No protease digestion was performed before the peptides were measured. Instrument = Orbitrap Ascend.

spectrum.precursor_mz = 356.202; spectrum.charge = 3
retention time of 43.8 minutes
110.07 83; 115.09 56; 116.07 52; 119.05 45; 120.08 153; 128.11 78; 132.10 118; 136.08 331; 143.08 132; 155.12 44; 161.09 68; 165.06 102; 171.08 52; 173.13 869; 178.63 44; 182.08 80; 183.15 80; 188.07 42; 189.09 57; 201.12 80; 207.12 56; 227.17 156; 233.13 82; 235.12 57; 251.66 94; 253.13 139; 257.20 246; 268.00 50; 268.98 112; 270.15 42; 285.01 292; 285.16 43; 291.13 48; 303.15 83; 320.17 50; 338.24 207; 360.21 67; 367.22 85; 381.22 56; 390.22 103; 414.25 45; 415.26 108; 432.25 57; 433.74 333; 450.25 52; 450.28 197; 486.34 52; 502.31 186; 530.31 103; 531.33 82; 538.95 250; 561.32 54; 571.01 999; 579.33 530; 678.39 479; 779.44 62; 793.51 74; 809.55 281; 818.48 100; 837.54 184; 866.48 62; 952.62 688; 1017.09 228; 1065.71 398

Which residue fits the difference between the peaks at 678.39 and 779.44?
Spacing 101.05 -> threonine (T), residue mass 101.05.

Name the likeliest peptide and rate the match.
SISTVEKRF (0.99)

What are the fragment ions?
173.13 [a2]; 579.33 [y4]; 678.39 [y5]; 433.74 [y7++]; 450.28 [y3]; 120.08 [imm. F]; 390.22 [y6++]; 201.12 [b2]; 779.44 [y6]; 866.48 [y7]; 381.22 [y6-H2O++]; 561.32 [y4-H2O]; 414.25 [internal EKR]; 270.15 [b3-H2O]

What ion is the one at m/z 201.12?
For m/z 201.12, the assignment is b2: the first 2 residues (SI), charge 1+.

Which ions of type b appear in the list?
b2.

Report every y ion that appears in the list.
y3, y4, y5, y6 and y7.

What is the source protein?
Solute carrier organic anion transporter family member 2B1 (SLCO2B1, O94956), residues 72 to 80.